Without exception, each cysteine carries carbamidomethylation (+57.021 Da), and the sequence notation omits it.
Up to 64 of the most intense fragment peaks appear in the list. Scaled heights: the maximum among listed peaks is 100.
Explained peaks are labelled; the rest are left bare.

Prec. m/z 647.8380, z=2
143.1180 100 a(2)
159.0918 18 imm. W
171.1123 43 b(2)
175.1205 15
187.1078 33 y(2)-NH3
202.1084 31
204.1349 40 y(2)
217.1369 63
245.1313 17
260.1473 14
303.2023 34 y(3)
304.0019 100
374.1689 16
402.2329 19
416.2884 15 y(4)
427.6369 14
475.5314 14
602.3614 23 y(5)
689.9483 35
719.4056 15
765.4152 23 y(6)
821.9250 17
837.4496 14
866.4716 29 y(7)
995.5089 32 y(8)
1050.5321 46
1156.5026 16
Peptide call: GIEETYWLVGK
Probability: 99%
PTMs: none | Chemical formula: C61H91N13O18 | Error: +0.7 ppm | Intensity explained: 47% | Cleavages seen: 8 of 10 | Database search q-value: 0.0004 | Source protein: Retinal guanylyl cyclase 2 isoform X1 (gucy2f, A0AC58H9Z6) | Protein's organism: Danio rerio | Observed mass: 1293.661 Da

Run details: The sample was taken from Danio rerio. The sample: material: photoreceptor outer segments (retina); genotype: bbs1 knockout; time: adult, 5 months; extract: sucrose gradient enriched outer segments. For digestion, trypsin was used. Acquired on Q Exactive HF with HCD.